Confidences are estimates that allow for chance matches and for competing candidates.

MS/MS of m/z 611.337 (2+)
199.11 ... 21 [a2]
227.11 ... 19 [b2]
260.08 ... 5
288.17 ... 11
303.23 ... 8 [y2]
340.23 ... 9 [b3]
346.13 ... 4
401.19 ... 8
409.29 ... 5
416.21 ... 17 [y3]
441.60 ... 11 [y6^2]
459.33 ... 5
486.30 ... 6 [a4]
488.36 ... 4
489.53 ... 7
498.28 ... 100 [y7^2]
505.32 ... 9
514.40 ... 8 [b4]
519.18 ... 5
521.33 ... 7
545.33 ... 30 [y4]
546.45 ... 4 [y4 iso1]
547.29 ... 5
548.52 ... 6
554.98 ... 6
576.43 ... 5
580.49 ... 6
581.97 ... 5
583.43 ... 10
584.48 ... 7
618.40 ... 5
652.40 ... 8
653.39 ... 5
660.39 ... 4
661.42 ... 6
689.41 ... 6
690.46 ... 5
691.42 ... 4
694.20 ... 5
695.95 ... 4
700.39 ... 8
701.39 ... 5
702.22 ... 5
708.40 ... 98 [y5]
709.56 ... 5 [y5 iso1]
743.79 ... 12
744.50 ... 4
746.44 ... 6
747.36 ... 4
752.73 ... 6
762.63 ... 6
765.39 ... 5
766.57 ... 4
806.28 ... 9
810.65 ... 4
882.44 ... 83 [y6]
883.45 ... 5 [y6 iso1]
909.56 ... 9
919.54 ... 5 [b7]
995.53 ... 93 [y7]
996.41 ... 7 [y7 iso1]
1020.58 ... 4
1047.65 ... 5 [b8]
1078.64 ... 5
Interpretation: LILC[Propionamide]YEIQR
Match probability: 90%
Could also be: n/a
PTMs: propionamide on C4; Chemical formula: C55H92N14O15S; Monoisotopic mass: 1220.6587 Da; Explained intensity: 67%; Cleavages seen: 7 of 8; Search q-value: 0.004; Protein: Serine/threonine-protein kinase MRCK beta (Cdc42bpb, Q7TT50); Residues: 1353-1361; Taxon: Mus musculus; Neutral mass: 1220.659 Da; Residues whose order the peaks leave open: none

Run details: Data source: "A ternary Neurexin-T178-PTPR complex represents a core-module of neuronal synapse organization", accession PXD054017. Species in the dataset: Mus musculus and Rattus norvegicus. Digestion enzyme: trypsin. Fragments were measured at unit resolution, so match them within 0.5 m/z.